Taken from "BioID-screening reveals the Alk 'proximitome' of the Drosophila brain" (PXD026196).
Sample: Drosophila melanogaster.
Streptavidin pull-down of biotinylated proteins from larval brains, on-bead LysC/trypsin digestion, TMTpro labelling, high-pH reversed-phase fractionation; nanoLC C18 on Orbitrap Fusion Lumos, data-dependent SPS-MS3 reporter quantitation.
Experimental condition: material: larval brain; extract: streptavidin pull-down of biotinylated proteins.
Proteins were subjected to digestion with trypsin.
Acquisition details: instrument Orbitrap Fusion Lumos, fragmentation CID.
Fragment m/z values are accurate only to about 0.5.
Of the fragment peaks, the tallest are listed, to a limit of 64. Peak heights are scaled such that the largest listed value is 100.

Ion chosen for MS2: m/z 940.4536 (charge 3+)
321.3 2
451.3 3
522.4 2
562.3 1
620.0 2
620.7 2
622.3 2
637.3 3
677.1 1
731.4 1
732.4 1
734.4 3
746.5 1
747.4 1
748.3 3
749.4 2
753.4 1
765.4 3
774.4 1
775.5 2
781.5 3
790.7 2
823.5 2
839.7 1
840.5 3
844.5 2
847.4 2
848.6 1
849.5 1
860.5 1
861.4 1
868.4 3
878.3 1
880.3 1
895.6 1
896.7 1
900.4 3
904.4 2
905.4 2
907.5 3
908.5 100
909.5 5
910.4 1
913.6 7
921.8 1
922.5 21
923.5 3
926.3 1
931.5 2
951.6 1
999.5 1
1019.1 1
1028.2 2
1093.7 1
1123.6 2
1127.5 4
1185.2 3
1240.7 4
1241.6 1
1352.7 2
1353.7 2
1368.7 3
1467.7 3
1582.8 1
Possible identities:
- [+304.2071]-FDGEDMQIQVDNGDWQDAK[+304.2071] (99%)
PTMs: a TMTpro tag on the N-terminus and a TMTpro tag on K19; Calculated monoisotopic mass: 2818.3365 Da; Matched intensity: 15%; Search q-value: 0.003; Species: Drosophila melanogaster; Order not fixed by the main ion series: F1-D5, M6-Q7, N12-W15
Fragment assignments:
451.3,y1
522.4,y2
637.3,y3
734.4,b10 2+
765.4,y4
781.5,y11-H2O 2+
790.7,y11 2+
868.4,b5
1127.5,b7
1240.7,b8
1241.6,b8 isotope
1368.7,b9
1467.7,b10
1582.8,b11